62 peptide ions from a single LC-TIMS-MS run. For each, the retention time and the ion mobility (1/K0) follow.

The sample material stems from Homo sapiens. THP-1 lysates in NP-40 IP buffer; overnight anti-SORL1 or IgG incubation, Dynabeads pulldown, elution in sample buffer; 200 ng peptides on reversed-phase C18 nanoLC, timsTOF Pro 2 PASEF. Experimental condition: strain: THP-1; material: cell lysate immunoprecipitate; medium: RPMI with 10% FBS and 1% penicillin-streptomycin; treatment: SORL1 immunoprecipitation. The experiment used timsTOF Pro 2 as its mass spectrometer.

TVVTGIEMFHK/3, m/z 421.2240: 21.5 min, 1/K0 0.764
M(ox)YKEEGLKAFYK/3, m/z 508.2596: 14.2 min, 1/K0 0.827
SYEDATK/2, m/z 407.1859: 2.5 min, 1/K0 0.759
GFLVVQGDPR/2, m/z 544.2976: 20.4 min, 1/K0 0.869
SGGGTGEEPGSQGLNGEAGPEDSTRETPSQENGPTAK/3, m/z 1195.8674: 13.1 min, 1/K0 1.060
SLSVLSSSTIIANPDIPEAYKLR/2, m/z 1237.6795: 33.6 min, 1/K0 1.392
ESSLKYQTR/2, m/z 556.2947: 6.6 min, 1/K0 0.873
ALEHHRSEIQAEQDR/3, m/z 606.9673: 6.1 min, 1/K0 0.824
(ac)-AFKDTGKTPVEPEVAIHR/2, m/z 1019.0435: 19.0 min, 1/K0 1.212
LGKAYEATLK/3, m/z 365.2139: 10.4 min, 1/K0 0.709
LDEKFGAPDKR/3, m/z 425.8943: 9.0 min, 1/K0 0.753
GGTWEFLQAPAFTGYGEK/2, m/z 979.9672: 35.9 min, 1/K0 1.131
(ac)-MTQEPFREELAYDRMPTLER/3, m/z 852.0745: 31.5 min, 1/K0 1.016
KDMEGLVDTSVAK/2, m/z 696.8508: 15.5 min, 1/K0 0.973
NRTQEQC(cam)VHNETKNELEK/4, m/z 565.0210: 6.5 min, 1/K0 0.818
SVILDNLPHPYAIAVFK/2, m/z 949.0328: 36.0 min, 1/K0 1.162
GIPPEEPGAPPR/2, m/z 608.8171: 13.0 min, 1/K0 0.874
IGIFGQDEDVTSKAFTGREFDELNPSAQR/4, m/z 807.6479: 31.9 min, 1/K0 0.973
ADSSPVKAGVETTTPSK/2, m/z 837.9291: 9.8 min, 1/K0 1.046
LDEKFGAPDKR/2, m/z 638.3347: 9.0 min, 1/K0 0.955
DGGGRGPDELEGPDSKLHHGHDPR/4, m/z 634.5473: 9.1 min, 1/K0 0.886
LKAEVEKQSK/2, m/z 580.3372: 5.1 min, 1/K0 0.923
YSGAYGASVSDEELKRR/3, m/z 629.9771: 12.6 min, 1/K0 0.883
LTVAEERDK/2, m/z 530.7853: 6.8 min, 1/K0 0.868
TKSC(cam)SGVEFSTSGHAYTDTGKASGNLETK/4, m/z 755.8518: 13.4 min, 1/K0 0.992
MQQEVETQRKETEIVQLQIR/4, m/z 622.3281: 20.5 min, 1/K0 0.858
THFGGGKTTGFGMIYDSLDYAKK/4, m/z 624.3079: 25.6 min, 1/K0 0.951
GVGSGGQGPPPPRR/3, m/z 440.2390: 6.4 min, 1/K0 0.676
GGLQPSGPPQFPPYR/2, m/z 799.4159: 24.4 min, 1/K0 1.046
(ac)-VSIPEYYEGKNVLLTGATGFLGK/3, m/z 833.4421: 41.3 min, 1/K0 1.094
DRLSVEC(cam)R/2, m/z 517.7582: 7.9 min, 1/K0 0.835
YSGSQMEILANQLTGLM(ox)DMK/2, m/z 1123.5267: 37.0 min, 1/K0 1.221
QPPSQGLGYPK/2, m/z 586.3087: 12.3 min, 1/K0 0.906
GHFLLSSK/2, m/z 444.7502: 12.3 min, 1/K0 0.805
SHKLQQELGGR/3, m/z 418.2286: 6.8 min, 1/K0 0.731
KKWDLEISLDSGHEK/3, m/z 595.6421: 19.2 min, 1/K0 0.883
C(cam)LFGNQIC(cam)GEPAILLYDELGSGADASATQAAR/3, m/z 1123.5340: 42.1 min, 1/K0 1.112
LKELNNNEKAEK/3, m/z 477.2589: 5.8 min, 1/K0 0.769
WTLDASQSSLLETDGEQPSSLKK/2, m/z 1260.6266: 26.1 min, 1/K0 1.386
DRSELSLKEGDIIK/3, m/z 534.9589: 18.0 min, 1/K0 0.828
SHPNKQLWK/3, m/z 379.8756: 6.6 min, 1/K0 0.697
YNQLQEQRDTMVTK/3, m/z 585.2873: 11.6 min, 1/K0 0.827
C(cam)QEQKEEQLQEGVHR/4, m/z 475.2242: 7.7 min, 1/K0 0.762
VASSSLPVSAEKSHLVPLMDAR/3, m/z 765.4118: 24.8 min, 1/K0 1.006
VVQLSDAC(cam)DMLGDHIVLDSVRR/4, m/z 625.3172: 30.4 min, 1/K0 0.858
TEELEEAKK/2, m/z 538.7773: 6.0 min, 1/K0 0.865
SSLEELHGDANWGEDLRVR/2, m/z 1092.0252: 23.9 min, 1/K0 1.202
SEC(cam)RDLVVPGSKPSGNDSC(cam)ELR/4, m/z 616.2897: 14.5 min, 1/K0 0.890
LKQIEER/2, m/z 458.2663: 6.2 min, 1/K0 0.800
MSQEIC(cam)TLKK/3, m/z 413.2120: 10.1 min, 1/K0 0.709
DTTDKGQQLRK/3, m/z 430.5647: 2.7 min, 1/K0 0.727
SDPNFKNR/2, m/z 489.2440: 5.5 min, 1/K0 0.805
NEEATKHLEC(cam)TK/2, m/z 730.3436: 5.9 min, 1/K0 0.987
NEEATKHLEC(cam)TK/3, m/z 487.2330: 5.9 min, 1/K0 0.783
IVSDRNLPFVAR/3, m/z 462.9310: 20.2 min, 1/K0 0.767
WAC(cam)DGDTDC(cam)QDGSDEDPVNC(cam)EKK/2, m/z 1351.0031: 12.2 min, 1/K0 1.271
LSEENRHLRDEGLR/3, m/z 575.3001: 8.1 min, 1/K0 0.828
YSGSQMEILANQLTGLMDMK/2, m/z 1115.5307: 42.6 min, 1/K0 1.236
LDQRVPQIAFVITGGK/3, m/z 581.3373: 30.2 min, 1/K0 0.820
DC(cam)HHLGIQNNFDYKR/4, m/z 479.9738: 13.9 min, 1/K0 0.786
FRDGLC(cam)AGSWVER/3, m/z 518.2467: 20.0 min, 1/K0 0.757
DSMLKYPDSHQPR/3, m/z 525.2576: 12.2 min, 1/K0 0.831